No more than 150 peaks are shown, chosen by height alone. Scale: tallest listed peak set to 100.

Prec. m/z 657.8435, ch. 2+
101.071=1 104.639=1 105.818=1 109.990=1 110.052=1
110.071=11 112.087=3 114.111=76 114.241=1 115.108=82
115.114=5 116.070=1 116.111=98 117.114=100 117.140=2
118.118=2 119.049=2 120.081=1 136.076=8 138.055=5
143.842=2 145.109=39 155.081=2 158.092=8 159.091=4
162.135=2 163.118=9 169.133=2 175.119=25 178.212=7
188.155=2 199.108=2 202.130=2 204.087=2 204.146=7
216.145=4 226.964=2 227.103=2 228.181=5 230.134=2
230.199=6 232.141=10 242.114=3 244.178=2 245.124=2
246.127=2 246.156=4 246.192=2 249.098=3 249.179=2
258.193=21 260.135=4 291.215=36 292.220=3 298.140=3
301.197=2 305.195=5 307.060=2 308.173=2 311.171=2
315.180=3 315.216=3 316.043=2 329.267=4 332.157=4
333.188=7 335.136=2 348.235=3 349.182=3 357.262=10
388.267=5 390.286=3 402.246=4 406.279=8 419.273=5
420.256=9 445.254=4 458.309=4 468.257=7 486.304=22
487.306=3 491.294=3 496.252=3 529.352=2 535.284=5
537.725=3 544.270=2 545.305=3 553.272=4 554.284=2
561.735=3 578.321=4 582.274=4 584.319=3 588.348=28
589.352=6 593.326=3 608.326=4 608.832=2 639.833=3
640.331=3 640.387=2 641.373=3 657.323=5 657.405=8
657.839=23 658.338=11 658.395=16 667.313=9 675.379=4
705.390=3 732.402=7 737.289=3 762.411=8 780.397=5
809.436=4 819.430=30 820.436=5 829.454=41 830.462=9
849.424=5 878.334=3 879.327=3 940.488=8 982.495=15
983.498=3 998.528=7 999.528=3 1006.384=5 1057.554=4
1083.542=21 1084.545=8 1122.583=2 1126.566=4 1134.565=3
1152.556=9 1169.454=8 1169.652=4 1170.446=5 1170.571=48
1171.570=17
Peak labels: 175.119 y1 +R, 349.182 y3 +SS, 535.284 y5 +SV, 705.390 y7 +GL, 762.411 y8 +G, 819.430 y9 +G, 982.495 y10 +Y, 1083.542 y11 +T, 232.141 b1 +[iTRAQ4plex]-S, 333.188 b2 +T, 496.252 b3 +Y, 553.272 b4 +G, 667.313 b6 +GG, 780.397 b7 +L, 158.092 y1-NH3, 245.124 y2-NH3, 332.157 y3-NH3, 315.180 b2-H2O, 849.424 b8-H2O, 204.146 a1, 305.195 a2, 468.257 a3, 657.839 parent^2+, 335.136 internal-YGGG, 112.087 Imm-R-NH3, 136.076 Imm-Y, 145.109 whole tag, 114.111 tag reporter, 115.108 tag reporter, 115.114 tag reporter, 116.111 tag reporter, 117.114 tag reporter, 118.118 tag reporter isotope, 658.338 parent^2+ isotope, 820.436 y9 isotope, 983.498 y10 isotope, 1084.545 y11 isotope
Possible peptides:
#1 [iTRAQ4plex]-STYGGGLSVSSR - 99%
Modifications: an iTRAQ 4-plex tag on the N-terminus; Molecular formula: C52[13C]3H91N16[15N]O20; Theoretical neutral mass: 1313.6697 Da; Explained intensity: 53%; Bonds covered: 9 of 11; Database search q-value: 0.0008; Source protein: Keratin, type I cytoskeletal 16 (KRT16, P08779); Residues: 44-55; Taxon: Homo sapiens; Measured neutral mass: 1313.672 Da; Specificity: one end was not made by the enzyme

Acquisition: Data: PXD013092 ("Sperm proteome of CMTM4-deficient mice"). Species sampled: Mus musculus. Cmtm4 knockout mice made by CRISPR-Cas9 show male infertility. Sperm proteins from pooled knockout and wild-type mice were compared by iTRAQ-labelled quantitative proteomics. Enzyme used for proteolysis: trypsin. The mass spectrometer used for acquisition was Q Exactive.